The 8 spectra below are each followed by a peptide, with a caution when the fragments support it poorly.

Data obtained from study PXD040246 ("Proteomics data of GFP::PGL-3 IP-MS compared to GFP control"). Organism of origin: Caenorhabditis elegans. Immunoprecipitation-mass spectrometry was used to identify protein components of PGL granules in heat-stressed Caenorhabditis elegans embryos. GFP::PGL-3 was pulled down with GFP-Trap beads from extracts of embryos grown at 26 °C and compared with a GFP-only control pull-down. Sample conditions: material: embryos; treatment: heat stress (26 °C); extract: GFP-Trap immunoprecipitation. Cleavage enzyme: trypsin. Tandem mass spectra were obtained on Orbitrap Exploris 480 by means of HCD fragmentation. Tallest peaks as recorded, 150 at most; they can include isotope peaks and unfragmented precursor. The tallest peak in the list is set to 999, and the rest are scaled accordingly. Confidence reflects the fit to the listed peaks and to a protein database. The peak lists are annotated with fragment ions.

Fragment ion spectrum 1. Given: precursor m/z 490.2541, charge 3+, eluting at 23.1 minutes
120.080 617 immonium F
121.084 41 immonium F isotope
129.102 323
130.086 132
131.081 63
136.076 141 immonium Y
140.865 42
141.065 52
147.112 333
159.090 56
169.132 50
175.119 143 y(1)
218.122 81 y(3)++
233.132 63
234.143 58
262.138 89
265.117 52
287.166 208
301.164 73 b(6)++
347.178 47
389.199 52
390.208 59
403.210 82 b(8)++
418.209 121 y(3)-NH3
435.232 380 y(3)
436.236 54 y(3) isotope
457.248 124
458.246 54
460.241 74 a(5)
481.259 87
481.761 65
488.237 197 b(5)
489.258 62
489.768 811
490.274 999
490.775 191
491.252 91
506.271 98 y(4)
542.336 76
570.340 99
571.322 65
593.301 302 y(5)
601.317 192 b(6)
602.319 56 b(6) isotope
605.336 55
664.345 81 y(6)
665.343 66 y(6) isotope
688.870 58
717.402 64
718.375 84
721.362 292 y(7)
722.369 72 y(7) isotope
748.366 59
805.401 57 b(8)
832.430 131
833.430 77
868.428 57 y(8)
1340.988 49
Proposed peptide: AAHHALFGASAPYR
Certainty: 99%
Chemical formula: C67H97N21O17

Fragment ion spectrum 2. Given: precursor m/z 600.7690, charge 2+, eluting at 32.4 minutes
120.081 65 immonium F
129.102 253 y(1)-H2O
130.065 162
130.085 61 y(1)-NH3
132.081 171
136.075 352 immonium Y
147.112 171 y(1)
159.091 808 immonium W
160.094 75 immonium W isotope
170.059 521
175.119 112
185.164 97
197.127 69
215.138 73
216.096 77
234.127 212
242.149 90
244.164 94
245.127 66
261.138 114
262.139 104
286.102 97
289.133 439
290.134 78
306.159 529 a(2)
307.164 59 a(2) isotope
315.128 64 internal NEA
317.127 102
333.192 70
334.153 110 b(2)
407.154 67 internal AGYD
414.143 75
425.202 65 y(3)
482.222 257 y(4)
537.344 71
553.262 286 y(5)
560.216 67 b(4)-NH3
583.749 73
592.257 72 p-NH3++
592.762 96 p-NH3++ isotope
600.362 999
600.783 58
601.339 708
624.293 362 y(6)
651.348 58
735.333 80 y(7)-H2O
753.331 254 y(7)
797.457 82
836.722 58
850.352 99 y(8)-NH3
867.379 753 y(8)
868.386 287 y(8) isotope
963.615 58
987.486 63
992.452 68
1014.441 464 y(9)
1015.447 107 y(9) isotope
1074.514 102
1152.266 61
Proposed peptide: WFNEAAGYDK
Certainty: 99%
Chemical formula: C56H73N13O17

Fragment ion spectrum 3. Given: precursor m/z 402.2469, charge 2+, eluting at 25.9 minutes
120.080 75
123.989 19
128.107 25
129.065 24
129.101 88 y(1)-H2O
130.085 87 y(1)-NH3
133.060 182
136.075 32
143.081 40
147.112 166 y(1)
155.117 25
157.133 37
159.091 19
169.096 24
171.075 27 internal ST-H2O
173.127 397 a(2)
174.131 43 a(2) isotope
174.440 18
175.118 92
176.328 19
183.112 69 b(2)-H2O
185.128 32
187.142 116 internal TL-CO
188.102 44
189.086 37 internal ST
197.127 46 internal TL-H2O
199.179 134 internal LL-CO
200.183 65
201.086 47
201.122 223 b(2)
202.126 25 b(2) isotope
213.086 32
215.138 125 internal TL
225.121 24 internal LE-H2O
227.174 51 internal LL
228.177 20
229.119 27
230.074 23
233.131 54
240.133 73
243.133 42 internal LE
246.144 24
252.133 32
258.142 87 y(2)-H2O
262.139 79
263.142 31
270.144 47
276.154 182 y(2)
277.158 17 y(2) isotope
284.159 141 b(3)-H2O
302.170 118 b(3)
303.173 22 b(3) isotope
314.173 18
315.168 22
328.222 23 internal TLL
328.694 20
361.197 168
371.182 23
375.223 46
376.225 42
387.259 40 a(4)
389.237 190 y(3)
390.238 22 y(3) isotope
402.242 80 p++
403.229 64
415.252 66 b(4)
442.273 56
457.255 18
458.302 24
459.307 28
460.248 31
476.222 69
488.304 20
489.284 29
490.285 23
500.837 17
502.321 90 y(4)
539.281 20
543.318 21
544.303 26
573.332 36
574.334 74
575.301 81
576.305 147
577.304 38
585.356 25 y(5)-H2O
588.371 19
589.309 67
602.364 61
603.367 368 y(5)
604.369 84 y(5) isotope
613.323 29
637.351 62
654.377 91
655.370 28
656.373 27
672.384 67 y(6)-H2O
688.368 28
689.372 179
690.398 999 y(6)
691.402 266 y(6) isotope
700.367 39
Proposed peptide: ISTLLEK
Certainty: 50%
Competing matches: LSTLLEK - 50%

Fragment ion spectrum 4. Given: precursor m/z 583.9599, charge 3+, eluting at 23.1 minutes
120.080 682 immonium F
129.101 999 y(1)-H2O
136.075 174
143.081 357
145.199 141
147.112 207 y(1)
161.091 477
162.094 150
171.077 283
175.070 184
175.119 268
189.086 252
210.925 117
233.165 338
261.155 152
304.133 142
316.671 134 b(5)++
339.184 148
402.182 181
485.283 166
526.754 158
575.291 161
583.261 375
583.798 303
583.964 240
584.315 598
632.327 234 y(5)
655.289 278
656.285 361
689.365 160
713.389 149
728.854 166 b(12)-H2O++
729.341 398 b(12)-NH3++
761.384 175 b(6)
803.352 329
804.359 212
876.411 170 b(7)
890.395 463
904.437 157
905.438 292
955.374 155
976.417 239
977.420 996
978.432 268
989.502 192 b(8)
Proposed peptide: FKQDLEDLENNKEK
Certainty: 90%
Chemical formula: C75H120N20O28

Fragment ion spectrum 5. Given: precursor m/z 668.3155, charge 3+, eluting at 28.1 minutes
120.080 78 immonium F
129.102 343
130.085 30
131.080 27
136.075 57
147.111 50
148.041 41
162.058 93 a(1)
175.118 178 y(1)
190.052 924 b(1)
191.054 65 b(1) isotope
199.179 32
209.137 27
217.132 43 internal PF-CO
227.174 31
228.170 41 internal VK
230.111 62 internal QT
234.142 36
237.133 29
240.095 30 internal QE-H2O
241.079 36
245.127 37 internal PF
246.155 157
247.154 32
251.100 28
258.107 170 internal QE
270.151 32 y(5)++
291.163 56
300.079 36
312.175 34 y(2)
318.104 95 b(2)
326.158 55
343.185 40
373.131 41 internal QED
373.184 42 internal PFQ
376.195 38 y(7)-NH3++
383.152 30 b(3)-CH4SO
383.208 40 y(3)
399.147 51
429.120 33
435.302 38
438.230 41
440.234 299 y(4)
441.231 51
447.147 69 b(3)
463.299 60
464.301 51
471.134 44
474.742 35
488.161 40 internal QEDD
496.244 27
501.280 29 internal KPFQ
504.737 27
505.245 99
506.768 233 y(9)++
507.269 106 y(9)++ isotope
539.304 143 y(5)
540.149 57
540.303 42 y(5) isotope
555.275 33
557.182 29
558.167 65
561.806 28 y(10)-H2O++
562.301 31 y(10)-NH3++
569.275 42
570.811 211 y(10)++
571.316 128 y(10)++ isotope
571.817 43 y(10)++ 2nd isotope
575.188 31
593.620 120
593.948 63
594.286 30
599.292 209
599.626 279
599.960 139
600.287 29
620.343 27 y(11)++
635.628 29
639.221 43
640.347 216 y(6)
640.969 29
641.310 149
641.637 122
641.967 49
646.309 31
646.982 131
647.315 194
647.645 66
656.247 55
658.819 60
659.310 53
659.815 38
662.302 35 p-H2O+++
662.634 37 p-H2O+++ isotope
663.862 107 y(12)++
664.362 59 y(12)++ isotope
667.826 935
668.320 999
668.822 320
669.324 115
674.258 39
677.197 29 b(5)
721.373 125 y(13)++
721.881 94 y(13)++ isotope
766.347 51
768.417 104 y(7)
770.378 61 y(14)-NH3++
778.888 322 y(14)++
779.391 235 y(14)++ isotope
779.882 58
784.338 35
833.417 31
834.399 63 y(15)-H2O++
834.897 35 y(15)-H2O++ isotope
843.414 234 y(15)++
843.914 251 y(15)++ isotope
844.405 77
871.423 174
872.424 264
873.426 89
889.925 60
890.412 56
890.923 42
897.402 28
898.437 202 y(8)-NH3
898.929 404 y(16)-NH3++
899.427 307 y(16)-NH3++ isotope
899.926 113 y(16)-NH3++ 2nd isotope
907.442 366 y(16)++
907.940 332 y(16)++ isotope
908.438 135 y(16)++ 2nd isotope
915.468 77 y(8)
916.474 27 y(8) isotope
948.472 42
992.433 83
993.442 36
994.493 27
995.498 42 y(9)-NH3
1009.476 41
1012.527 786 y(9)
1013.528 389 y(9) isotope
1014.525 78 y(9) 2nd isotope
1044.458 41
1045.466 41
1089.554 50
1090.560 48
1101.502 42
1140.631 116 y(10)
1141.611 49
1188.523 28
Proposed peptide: [Acetyl]-M[Oxidation]QEDDSVKPFQTVGAHR
Certainty: 99%
Chemical formula: C84H131N25O30S

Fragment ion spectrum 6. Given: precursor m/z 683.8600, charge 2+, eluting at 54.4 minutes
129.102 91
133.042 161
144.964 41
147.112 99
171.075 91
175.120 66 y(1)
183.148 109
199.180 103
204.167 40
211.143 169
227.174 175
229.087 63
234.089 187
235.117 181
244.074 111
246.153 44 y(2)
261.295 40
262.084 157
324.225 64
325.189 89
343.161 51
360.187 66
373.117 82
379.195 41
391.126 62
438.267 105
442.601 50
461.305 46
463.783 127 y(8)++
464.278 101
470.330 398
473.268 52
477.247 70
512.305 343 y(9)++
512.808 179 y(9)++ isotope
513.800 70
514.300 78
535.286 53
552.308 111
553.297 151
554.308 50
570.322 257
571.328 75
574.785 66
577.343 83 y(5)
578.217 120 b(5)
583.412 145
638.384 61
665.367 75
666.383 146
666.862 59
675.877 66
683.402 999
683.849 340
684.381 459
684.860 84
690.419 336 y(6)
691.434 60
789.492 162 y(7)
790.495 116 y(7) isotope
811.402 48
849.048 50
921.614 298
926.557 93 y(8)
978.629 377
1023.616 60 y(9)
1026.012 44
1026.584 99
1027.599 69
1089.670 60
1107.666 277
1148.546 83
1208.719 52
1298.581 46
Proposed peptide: [Acetyl]-ADDPHVLAFLAR
Certainty: 99%
Chemical formula: C62H95N17O18

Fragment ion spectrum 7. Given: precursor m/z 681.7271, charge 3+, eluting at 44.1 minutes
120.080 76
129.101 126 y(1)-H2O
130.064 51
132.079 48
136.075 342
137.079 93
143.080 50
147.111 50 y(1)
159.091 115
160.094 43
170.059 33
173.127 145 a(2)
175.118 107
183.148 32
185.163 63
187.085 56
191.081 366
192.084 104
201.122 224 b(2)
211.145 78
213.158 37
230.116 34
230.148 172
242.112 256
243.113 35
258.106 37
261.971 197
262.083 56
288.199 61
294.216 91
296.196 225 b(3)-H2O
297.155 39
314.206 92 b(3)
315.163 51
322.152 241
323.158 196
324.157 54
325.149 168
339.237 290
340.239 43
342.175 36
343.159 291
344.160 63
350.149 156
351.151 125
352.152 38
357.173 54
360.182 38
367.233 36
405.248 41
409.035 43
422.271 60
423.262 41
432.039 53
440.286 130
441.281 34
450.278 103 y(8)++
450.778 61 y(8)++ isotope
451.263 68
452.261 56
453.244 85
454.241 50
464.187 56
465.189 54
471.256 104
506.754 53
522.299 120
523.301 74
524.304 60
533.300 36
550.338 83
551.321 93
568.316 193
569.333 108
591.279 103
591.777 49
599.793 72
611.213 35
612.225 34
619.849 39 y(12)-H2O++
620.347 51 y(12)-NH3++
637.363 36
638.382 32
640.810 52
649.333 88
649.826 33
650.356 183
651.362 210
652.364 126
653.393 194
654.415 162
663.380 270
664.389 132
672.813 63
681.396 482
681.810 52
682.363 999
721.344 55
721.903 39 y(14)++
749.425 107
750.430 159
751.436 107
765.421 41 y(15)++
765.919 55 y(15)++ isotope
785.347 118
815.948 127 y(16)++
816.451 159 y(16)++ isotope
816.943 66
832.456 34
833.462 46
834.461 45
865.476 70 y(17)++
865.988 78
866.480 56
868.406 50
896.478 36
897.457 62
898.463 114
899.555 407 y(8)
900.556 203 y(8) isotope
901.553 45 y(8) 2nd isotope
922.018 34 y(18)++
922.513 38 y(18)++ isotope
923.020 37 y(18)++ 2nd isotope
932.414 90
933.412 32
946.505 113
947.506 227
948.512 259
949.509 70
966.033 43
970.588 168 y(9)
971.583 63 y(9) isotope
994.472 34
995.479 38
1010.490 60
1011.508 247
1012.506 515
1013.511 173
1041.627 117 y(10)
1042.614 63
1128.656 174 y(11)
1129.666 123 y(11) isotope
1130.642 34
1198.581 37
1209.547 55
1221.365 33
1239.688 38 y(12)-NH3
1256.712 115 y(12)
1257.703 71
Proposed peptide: LSIVTSSVQSAAPAIETLKK
Certainty: 99%
Chemical formula: C90H159N23O30

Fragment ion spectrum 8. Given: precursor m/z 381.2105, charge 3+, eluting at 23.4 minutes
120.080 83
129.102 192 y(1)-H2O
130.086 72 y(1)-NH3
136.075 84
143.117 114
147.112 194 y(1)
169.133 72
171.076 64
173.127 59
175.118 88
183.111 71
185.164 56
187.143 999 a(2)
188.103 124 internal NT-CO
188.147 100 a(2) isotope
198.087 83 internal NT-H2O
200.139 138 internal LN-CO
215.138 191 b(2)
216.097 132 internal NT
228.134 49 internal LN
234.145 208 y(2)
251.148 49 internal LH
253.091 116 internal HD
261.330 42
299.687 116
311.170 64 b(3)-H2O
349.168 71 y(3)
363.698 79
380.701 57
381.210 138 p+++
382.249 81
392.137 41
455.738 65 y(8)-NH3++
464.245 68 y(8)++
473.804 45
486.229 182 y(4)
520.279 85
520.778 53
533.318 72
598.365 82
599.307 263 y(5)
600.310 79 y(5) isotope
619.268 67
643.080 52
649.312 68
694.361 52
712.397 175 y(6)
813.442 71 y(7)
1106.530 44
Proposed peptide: TLNTILHDSK
Certainty: 99%
Chemical formula: C49H84N14O17